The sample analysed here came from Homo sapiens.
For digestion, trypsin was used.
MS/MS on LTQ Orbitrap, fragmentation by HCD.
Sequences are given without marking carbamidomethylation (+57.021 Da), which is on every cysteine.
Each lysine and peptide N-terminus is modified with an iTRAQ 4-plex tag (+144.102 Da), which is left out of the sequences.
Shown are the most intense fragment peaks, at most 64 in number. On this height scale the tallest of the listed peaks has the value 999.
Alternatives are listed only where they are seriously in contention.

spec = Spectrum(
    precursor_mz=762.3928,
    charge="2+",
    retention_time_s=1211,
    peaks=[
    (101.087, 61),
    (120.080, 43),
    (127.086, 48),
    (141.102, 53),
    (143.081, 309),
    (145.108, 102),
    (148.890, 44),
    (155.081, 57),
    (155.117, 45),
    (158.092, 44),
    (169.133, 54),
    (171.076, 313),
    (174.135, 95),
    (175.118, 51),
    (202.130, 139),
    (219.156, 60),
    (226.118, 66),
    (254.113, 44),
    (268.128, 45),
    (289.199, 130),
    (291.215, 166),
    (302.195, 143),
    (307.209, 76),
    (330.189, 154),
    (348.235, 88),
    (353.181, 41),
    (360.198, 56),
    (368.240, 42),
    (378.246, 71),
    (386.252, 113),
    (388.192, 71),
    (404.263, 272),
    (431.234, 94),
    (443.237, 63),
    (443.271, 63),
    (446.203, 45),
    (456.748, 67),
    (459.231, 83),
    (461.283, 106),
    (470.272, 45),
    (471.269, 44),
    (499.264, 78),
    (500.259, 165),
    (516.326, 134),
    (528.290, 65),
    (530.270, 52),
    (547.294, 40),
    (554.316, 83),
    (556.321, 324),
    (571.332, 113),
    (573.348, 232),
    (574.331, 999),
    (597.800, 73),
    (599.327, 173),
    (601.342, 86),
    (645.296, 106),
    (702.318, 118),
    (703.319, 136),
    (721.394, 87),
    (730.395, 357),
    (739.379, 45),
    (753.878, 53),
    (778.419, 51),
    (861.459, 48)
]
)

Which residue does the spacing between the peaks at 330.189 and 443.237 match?
Taking the difference yields 113.048, in agreement with proline (P) with oxidation, residue mass 113.048.

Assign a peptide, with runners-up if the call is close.
GQP(ox)GVM(ox)GFP(ox)GP(ox)K
Confidence: 90%
Other candidates: none

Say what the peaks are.
  291.215 y1
  404.263 y2
  461.283 y3
  574.331 y4
  721.394 y5
  778.419 y6
  597.800 y10++
  202.130 b1
  330.189 b2
  443.237 b3
  500.259 b4
  599.327 b5
  386.252 y2-H2O
  443.271 y3-H2O
  556.321 y4-H2O
  861.459 y7-CH4SO
  174.135 a1
  302.195 a2
  571.332 a5
  730.395 prec-CH4SO++
  753.878 prec-NH3++
  120.080 imm. F
  145.108 tag ion

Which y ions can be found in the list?
y1, y2, y3, y4, y5, y6 and y10.

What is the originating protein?
Collagen alpha-1(II) chain (COL2A1, P02458), residues 597 to 608 (not unique: other genes encoding it, 1).

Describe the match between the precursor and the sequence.
The calculated value is m/z 762.3920, and the resulting error is +1.1 ppm.

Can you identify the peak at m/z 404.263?
The signal at m/z 404.263 corresponds to y2, namely the last 2 residues (PK), charge 1+.